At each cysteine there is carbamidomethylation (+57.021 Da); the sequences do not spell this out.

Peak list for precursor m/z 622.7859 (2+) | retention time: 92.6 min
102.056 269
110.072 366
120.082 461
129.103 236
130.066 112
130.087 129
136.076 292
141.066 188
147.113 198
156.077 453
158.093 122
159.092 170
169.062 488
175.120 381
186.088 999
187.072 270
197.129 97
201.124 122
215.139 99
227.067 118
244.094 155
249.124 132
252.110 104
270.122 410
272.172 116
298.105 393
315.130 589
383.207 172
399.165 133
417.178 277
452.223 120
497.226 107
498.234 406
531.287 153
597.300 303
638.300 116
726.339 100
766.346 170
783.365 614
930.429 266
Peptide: ANEFGEVDLNH - 99%
Mods: none
Chemical formula: C53H77N15O20
Matched intensity: 68%
Backbone bonds with an ion: 9 of 10
Explained peaks: 186.088 b2, 783.365 y7, 315.130 b3, 169.062 b2-NH3, 120.082 imm F, 156.077 y1, 270.122 y2, 498.234 y4, 298.105 b3-NH3, 110.072 imm H, 597.300 y5, 187.072 int GE, 102.056 imm E, 930.429 y8, 383.207 y3, 766.346 y7-NH3, 244.094 int NE, 158.093 a2, 252.110 y2-H2O, 726.339 y6

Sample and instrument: The sample derives from Homo sapiens. Experimental condition: method: Q Exactive, LC-MS/MS. Fragmentation was carried out by HCD.